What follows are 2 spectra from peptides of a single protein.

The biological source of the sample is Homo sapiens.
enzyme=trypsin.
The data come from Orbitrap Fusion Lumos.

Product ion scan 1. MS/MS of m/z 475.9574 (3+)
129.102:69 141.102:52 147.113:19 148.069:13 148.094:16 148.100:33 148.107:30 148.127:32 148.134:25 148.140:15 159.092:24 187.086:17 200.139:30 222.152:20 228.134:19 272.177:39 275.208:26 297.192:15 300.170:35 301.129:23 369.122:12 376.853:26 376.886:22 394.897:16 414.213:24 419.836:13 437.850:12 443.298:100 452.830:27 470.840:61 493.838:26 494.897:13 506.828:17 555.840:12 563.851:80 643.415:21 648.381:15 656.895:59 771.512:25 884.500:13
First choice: LWNLQKTVPAKK - firm, 99%
Marked peaks: 443.298 is y4; 563.851 is y10^2; 129.102 is y1-H2O; 656.895 is y11^2; 272.177 is a2; 300.170 is b2; 200.139 is internal-AK; 275.208 is y2; 771.512 is y7; 414.213 is b3; 159.092 is imm. W; 301.129 is internal-WN; 643.415 is y6; 222.152 is y4^2; 228.134 is internal-NL; 147.113 is y1; 506.828 is y9^2; 297.192 is internal-PAK; 648.381 is y11-NH3^2; 884.500 is b7

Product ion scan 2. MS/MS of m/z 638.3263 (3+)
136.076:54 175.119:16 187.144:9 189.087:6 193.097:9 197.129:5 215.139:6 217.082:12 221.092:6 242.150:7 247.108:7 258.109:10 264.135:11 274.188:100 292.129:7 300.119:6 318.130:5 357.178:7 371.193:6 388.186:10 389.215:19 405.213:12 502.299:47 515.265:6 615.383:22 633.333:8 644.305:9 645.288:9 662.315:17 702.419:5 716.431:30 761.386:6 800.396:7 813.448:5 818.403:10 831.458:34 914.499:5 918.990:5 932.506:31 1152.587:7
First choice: QYLQEVGYTDTILDVR - firm, 99%
Marked peaks: 274.188 is y2; 136.076 is imm. Y; 502.299 is y4; 831.458 is y7; 932.506 is y8; 716.431 is y6; 615.383 is y5; 389.215 is y3; 662.315 is b5; 175.119 is y1; 405.213 is b3; 217.082 is internal-TD; 264.135 is a2; 818.403 is b7; 388.186 is b3-NH3; 258.109 is internal-QE; 187.144 is internal-TI-CO; 193.097 is internal-GY-CO; 644.305 is b5-H2O; 645.288 is b5-NH3; 242.150 is internal-LQ; 800.396 is b7-H2O; 292.129 is b2; 1152.587 is y10; 357.178 is internal-QEV; 515.265 is b4-H2O; 221.092 is internal-GY; 215.139 is internal-TI; 761.386 is b6; 189.087 is internal-TD-CO; 371.193 is internal-LQE; 300.119 is internal-TDT-H2O; 318.130 is internal-TDT; 914.499 is y8-H2O; 197.129 is internal-TI-H2O; 813.448 is y7-H2O

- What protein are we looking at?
  Striatin-3 (STRN3, Q13033).

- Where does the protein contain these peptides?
  QYLQEVGYTDTILDVR (181-196), LWNLQKTVPAKK (506-517).

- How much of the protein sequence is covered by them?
  4% of the protein: 28 of 797 residues.